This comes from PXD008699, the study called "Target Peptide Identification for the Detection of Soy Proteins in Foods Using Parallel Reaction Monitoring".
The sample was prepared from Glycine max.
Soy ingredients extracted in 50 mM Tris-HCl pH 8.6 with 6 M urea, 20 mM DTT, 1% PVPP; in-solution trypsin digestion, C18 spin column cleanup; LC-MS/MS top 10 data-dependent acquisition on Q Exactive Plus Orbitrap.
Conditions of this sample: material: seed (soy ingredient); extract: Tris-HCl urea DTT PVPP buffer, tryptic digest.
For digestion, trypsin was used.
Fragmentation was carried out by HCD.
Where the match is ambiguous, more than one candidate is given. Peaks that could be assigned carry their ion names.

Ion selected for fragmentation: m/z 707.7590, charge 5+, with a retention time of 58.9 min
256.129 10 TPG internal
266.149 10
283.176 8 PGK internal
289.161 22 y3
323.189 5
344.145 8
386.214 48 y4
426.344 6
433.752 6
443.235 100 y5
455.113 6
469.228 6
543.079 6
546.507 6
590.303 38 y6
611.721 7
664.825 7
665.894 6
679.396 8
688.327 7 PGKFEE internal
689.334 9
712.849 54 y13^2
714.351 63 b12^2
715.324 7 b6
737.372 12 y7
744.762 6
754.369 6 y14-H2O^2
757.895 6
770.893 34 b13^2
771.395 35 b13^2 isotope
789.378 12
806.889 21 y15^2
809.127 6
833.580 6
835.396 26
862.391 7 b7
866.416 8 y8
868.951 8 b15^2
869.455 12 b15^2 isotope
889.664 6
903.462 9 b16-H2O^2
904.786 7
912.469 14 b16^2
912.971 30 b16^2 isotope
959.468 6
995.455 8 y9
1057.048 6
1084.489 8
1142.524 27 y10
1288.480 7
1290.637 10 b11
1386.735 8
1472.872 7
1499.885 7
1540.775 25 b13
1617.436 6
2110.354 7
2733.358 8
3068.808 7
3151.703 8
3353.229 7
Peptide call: DENDKLFLAMLHIPVSVSTPGKFEEFFGPGGR [0.99]
PTMs: none
Molecular formula: C162H244N40O47S
Precursor error: -1.9 ppm
Intensity explained: 70%
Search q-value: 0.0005
Organism: Glycine max
Stretches of unproven order: D1-L6, L8-L11, P14-V15, S18-T19, P20-K22, G30-R32